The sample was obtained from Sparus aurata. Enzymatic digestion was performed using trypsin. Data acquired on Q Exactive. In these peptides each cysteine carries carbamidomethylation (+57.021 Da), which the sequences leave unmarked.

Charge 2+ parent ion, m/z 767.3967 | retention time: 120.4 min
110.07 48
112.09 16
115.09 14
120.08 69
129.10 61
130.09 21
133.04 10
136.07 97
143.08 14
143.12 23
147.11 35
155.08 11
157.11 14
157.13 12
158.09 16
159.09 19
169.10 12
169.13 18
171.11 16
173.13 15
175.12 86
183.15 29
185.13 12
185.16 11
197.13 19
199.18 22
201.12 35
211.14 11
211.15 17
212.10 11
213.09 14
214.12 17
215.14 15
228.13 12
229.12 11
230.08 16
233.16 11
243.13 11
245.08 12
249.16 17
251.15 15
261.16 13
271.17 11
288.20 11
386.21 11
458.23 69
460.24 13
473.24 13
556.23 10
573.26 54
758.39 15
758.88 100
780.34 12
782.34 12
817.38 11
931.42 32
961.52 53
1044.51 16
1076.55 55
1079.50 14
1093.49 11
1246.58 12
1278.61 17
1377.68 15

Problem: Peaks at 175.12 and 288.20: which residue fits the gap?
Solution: That is a gap of 113.08, so it matches leucine or isoleucine (L/I) (residue mass 113.08).

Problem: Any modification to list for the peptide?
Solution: No, none.

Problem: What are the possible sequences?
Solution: RVSDDMLNLMALR (secure)

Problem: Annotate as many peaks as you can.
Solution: Imm-R-NH3 (112.09), y1-H2O (157.11), y1-NH3 (158.09), y1 (175.12), y2-NH3 (271.17), y2 (288.20), b4 (458.23), b5-NH3 (556.23), b5 (573.26), prec-H2O++ (758.39), prec-NH3++ (758.88), b7 (817.38), b8 (931.42), y8 (961.52), b9 (1044.51), y9 (1076.55), b11 (1246.58), y11 (1278.61), y12 (1377.68)

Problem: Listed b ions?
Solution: b4, b5, b7, b8, b9 and b11.

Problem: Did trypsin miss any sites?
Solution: Yes, 1: after R1.

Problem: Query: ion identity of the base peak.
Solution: The ion observed at m/z 758.88 is prec-NH3++. It represents the whole peptide after loss of ammonia.